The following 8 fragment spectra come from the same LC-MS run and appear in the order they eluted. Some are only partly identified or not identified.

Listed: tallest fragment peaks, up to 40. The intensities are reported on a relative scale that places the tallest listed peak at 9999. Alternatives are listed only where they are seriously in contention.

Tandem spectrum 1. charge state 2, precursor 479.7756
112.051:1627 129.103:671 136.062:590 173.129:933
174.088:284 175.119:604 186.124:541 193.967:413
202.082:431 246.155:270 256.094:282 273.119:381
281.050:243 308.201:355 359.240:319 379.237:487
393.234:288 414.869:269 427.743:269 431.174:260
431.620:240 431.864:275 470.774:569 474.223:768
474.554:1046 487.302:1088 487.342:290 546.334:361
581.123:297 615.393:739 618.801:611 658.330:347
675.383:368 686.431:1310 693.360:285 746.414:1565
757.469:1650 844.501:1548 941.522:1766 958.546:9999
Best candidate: NSAAKQLAR [very high, 99%]
Matched peaks:
174.088: a2
175.119: y1
202.082: b2
246.155: y2
256.094: b3-NH3
273.119: b3
308.201: y5++
359.240: y3
379.237: y7++
470.774: prec-H2O++
487.302: y4
615.393: y5
686.431: y6
757.469: y7
844.501: y8
958.546: prec

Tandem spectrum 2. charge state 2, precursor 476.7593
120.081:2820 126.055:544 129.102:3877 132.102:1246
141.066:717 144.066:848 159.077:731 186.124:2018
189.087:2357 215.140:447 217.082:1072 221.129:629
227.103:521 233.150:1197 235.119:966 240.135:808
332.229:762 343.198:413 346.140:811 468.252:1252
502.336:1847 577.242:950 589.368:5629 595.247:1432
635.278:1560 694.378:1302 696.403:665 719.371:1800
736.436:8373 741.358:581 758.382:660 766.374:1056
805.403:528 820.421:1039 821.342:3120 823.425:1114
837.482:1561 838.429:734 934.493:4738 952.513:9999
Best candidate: DTFSGIGKK [very high, 99%]
Matched peaks:
120.081: immonium F
129.102: y1-H2O
189.087: a2
217.082: b2
332.229: y3
346.140: b3-H2O
502.336: y5
589.368: y6
736.436: y7
837.482: y8
952.513: prec
Probably mixed in: KEFEGKTL (2+, m/z 476.26): y1 132.102, y2 233.150, y6 694.378, b6 719.371, b7 820.421, y7 823.425

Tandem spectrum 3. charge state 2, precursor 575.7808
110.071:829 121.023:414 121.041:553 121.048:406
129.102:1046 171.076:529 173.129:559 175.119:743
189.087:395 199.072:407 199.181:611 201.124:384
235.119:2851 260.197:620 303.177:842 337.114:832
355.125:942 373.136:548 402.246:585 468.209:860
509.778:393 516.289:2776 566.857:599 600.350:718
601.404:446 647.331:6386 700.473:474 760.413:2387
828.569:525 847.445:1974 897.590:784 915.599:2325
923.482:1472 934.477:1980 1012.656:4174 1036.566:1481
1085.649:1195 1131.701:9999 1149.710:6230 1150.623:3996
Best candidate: ESSSLMNVQR [very high, 99%]
Matched peaks:
175.119: y1
189.087: a2
199.072: b2-H2O
303.177: y2
373.136: b4-H2O
402.246: y3
516.289: y4
647.331: y5
760.413: y6
847.445: y7
934.477: y8

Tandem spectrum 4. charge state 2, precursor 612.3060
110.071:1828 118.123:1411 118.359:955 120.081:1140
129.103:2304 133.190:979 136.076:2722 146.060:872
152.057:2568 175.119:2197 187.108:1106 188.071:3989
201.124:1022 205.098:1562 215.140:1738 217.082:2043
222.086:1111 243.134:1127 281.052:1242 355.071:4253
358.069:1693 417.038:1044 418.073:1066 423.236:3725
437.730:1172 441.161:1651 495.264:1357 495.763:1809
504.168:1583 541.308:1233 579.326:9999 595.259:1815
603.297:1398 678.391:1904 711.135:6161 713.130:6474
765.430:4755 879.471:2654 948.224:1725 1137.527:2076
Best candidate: ESQNSVGVFTR [very high, 99%]
Matched peaks:
120.081: immonium F
175.119: y1
217.082: b2
423.236: y3
495.264: y9-H2O++
579.326: y5
603.297: prec-H2O++
678.391: y6
765.430: y7
879.471: y8

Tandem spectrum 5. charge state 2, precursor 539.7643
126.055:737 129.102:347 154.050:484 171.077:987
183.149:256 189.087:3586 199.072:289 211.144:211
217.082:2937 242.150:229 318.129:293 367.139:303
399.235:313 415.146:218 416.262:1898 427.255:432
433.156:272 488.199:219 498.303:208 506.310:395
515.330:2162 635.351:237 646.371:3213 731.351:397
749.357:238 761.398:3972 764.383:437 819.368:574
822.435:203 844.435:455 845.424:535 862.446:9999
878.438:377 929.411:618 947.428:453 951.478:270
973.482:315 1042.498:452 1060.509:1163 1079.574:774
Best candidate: SETDMVRQI [very high, 99%]
Matched peaks:
189.087: a2
199.072: b2-H2O
217.082: b2
242.150: y2-H2O
318.129: b3
399.235: y3-NH3
415.146: b4-H2O
416.262: y3
433.156: b4
498.303: y4-NH3
515.330: y4
646.371: y5
761.398: y6
819.368: b7
844.435: y7-H2O
845.424: y7-NH3
862.446: y7
929.411: b8-H2O
947.428: b8
973.482: y8-H2O

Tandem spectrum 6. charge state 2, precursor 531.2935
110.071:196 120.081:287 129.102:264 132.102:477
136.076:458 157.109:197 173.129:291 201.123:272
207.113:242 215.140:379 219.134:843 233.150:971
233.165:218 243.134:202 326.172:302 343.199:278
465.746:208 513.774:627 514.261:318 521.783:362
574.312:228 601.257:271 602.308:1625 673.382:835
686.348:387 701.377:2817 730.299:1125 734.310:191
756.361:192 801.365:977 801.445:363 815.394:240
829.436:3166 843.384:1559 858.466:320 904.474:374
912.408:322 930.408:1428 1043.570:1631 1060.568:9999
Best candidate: RQVSMVQTL [very high, 99%]
Matched peaks:
132.102: y1
215.140: y2-H2O
233.150: y2
343.199: y3-H2O
465.746: b8++
574.312: a5
602.308: b5
673.382: a6
701.377: b6
801.445: a7
829.436: b7

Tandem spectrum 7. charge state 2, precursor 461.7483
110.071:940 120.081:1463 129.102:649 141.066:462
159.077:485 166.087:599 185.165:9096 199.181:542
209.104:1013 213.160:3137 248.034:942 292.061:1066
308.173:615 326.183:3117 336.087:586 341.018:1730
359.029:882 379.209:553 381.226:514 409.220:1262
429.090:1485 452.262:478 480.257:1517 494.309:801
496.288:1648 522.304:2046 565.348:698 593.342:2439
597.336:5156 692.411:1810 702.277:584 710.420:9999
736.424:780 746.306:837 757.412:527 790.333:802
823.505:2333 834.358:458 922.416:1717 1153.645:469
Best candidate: GEIKITDF [moderate, 65%]
Matched peaks:
120.081: immonium F
159.077: a2
166.087: y1
379.209: b7++
736.424: y6
757.412: b7
Probably mixed in: VLLTGLHAV (2+, m/z 461.79): b2 213.160, y3 326.183, y5 496.288, y6 597.336, y7 710.420, y8 823.505

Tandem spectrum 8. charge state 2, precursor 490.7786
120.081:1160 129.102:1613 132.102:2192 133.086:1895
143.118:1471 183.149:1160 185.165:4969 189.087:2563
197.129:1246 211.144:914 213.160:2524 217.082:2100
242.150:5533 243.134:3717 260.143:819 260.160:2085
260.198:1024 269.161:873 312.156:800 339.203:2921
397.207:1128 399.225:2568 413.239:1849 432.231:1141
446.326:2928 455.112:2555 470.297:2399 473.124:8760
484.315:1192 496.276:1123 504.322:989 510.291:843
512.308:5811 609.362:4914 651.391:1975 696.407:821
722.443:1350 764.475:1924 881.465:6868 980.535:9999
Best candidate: SELFLMKL [high, 90%]
Matched peaks:
120.081: immonium F
132.102: y1
189.087: a2
217.082: b2
260.198: y2
312.156: b3-H2O
504.322: y4
651.391: y5
764.475: y6

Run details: The origin of the sample is Homo sapiens. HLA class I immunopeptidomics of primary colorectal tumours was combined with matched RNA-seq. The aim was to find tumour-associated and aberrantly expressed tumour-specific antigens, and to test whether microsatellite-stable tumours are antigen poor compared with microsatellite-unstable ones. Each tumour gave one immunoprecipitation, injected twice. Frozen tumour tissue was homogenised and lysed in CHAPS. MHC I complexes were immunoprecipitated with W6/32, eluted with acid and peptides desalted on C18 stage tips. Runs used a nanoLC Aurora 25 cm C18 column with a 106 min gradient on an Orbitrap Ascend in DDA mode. Recorded for this sample: material: primary tumor tissue (colon); clinical group: colorectal adenocarcinoma; extract: HLA class I peptides (W6/32 immunoprecipitation). A protease was not used on the sample before the peptides were measured. The data come from Orbitrap Ascend.